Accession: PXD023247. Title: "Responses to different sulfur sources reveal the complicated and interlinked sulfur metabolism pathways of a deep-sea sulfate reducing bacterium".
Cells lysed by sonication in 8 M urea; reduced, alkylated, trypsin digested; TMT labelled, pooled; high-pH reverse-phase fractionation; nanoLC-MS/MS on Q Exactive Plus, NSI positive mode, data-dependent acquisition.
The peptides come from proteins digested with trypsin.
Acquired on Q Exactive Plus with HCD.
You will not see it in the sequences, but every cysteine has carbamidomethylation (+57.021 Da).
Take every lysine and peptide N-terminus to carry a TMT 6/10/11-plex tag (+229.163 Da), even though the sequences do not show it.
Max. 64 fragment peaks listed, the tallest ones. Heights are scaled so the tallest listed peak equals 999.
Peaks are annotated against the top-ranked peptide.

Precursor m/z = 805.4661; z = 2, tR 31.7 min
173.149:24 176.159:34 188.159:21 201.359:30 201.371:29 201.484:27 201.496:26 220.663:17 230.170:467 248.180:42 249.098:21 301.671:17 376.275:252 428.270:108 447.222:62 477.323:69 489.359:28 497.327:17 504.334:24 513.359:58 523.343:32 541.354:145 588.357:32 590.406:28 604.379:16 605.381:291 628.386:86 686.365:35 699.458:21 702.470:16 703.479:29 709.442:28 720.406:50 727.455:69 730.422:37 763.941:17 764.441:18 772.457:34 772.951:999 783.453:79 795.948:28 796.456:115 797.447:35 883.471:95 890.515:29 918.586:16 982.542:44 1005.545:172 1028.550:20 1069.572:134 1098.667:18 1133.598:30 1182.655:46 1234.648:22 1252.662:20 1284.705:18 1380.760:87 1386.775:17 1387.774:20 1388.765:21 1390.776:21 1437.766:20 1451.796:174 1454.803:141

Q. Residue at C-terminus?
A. K (lysine).

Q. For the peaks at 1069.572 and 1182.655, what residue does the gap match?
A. The distance between the peaks is 113.083, which fits the residue mass of leucine or isoleucine (L/I), 113.084.

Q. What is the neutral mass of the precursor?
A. 1608.918 Da, from (m/z − 1.00728) × 2.

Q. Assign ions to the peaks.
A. 376.275 = y1 +K | 477.323 = y2 +T | 605.381 = y3 +Q | 720.406 = y4 +D | 883.471 = y5 +Y | 982.542 = y6 +V | 1069.572 = y7 +S | 1182.655 = y8 +I | 428.270 = b2 +PT | 541.354 = b3 +I | 628.386 = b4 +S | 727.455 = b5 +V | 890.515 = b6 +Y | 1005.545 = b7 +D | 1133.598 = b8 +Q | 1234.648 = b9 +T | 588.357 = y3-NH3 | 523.343 = b3-H2O | 709.442 = b5-H2O | 513.359 = a3 | 699.458 = a5 | 796.456 = p-H2O++ | 230.170 = whole tag

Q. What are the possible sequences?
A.
  PTISVYDQTK (prob. 99%)

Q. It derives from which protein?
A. Large ribosomal subunit protein uL4 (rplD, A0A6P1ZE37), residues 2 to 11.

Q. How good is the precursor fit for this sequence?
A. Theory gives m/z 805.4637; the error is then +3.0 ppm.